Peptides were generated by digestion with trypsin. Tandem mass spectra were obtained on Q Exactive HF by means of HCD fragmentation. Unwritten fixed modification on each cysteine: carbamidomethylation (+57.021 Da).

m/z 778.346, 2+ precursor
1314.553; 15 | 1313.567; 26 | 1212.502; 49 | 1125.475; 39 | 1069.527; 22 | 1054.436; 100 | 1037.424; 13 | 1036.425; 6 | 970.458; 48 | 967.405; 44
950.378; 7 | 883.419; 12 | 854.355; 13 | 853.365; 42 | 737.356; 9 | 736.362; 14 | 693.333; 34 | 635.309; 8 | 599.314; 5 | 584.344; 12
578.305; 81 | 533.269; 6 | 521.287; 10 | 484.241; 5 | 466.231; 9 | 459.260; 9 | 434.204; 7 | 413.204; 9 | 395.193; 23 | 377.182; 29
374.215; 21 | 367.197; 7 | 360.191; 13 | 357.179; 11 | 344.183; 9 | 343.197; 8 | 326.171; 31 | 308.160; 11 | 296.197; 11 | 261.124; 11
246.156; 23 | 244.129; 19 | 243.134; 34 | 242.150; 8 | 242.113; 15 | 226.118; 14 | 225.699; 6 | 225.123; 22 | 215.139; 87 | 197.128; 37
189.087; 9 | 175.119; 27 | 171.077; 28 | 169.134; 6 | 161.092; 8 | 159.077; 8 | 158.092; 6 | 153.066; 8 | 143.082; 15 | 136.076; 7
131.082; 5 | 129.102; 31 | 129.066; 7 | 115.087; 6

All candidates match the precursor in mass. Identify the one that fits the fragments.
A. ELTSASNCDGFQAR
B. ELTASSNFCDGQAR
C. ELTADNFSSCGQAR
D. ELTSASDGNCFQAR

Chosen: A (ELTSASNCDGFQAR).

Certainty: 99%
Assignments:
1054.436,y9
215.139,a2
578.305,y5
1212.502,y11
967.405,y8
853.365,y7
1125.475,y10
243.134,b2
693.333,y6
326.171,b3-H2O
171.077,internal-TS-H2O
175.119,y1
246.156,y2
225.123,b2-H2O
374.215,y3
521.287,y4
344.183,b3
413.204,b4-H2O
189.087,internal-TS
161.092,internal-TS-CO
159.077,internal-SA
950.378,y8-NH3
158.092,y1-NH3
1036.425,y9-H2O
131.082,internal-SA-CO
484.241,b5-H2O